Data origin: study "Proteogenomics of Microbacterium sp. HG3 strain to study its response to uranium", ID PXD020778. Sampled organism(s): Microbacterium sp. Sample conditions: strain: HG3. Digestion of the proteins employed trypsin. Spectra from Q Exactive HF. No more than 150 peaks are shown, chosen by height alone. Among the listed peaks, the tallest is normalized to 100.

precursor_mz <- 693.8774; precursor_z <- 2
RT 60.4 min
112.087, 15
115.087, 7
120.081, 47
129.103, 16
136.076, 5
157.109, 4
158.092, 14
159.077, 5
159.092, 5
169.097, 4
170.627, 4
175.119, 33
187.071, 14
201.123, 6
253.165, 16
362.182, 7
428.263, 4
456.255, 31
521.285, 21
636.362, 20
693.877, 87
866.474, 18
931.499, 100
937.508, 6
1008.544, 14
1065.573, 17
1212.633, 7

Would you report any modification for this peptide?
No, none.

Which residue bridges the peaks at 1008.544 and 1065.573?
Delta = 57.029; match: glycine (G) (residue mass 57.021).

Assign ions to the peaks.
112.087	immonium R-NH3
120.081	immonium F
157.109	y1-H2O
158.092	y1-NH3
159.077	a2
169.097	PA internal
175.119	y1
187.071	b2
362.182	y3-NH3
428.263	a4
456.255	b4
521.285	y5
636.362	y12^2
693.877	precursor^2
866.474	b8
931.499	y9
937.508	b9
1008.544	b10
1065.573	b11
1212.633	b12

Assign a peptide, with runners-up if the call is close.
DALRPALEAAGFR
How sure: 99%

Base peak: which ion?
Ion y9 is the peak at m/z 931.499: the last 9 residues (PALEAAGFR), charge 1+.

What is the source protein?
Aminotransferase (dapC, A0AAJ5V954, Microbacterium maritypicum), residues 289 to 301; the same sequence is also encoded elsewhere (other genes: 1).